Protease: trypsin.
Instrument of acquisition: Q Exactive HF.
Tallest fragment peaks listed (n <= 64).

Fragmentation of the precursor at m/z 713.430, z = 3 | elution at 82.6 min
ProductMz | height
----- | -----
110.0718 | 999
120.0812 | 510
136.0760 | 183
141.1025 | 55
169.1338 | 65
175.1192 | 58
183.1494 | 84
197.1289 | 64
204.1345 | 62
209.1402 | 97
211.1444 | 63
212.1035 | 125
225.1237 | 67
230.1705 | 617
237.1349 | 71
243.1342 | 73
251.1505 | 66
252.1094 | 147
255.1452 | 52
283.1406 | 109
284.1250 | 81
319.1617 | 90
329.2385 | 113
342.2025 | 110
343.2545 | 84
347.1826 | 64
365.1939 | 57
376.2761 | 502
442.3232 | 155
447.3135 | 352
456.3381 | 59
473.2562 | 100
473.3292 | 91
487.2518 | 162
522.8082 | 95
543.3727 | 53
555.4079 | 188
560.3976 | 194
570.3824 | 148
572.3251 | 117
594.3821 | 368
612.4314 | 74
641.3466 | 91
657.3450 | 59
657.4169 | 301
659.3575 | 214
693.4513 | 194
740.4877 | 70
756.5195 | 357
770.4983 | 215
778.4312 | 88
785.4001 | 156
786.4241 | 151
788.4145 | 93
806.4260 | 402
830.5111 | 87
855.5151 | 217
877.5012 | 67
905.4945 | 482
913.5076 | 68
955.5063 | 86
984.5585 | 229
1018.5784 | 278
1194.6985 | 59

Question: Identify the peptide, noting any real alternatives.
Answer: {"(tmt)-NEVSFVIHNLPVLAK(tmt)": "99%"}

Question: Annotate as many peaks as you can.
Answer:
110.0718: immonium H
120.0812: immonium F
169.1338: PV-CO internal
183.1494: LP-CO internal
197.1289: PV internal
211.1444: LP internal
230.1705: intact tag
251.1505: IH internal
252.1094: HN internal
365.1939: IHN internal
376.2761: y1
447.3135: y2
473.2562: b2
543.3727: y3-NH3
560.3976: y3
572.3251: b3
641.3466: b4-H2O
659.3575: b4
756.5195: y5
778.4312: a5
788.4145: b5-H2O
806.4260: b5
877.5012: a6
905.4945: b6
1018.5784: b7